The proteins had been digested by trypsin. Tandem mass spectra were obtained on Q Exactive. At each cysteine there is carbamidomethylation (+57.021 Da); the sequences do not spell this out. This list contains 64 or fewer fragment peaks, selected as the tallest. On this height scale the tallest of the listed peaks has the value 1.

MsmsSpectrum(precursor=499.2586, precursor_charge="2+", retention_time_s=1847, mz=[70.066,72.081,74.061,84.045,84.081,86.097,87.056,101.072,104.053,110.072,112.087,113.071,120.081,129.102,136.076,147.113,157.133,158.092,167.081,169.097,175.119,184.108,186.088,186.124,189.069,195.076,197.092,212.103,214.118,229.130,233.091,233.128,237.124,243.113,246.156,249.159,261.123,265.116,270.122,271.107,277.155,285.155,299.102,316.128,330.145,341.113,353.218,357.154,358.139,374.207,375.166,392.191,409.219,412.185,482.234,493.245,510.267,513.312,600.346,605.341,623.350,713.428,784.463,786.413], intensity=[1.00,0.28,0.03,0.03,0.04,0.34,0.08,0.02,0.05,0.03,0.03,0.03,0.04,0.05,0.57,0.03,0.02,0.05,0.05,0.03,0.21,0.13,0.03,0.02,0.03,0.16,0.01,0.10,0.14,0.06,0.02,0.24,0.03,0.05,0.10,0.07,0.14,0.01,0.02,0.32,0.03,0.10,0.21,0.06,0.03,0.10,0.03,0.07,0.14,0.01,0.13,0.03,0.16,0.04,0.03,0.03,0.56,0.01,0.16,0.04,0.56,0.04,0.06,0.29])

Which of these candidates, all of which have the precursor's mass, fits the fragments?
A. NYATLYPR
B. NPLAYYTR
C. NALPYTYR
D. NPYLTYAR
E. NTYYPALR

Which one? D, NPYLTYAR. Looking at matched b and y ions, we get 1 for A, 3 for B, 2 for C, 8 for D and 1 for E.

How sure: 0.99
Fragment assignments: 175.119 [y_1+], 246.156 [y_2+], 409.219 [y_3+], 510.267 [y_4+], 623.350 [y_5+], 786.413 [y_6+], 212.103 [b_2+], 375.166 [b_3+], 158.092 [y_1-NH3+], 229.130 [y_2-NH3+], 392.191 [y_3-NH3+], 493.245 [y_4-NH3+], 605.341 [y_5-H2O+], 195.076 [b_2-NH3+], 357.154 [b_3-H2O+], 358.139 [b_3-NH3+], 87.056 [a_1+], 184.108 [a_2+], 233.128 [int. PY-CO], 237.124 [int. TY-CO], 249.159 [int. YL-CO], 261.123 [int. PY], 265.116 [int. TY], 277.155 [int. YL], 374.207 [int. PYL], 70.066 [immonium P], 74.061 [immonium T], 86.097 [immonium L/I], 112.087 [immonium R-NH3], 136.076 [immonium Y]
Likely interfering peptide: VNAISAGPIR, 2+, precursor 499.29. Ions: 214.118 [b_2+], 285.155 [b_3+], 513.312 [y_5+], 600.346 [y_6+], 713.428 [y_7+], 784.463 [y_8+]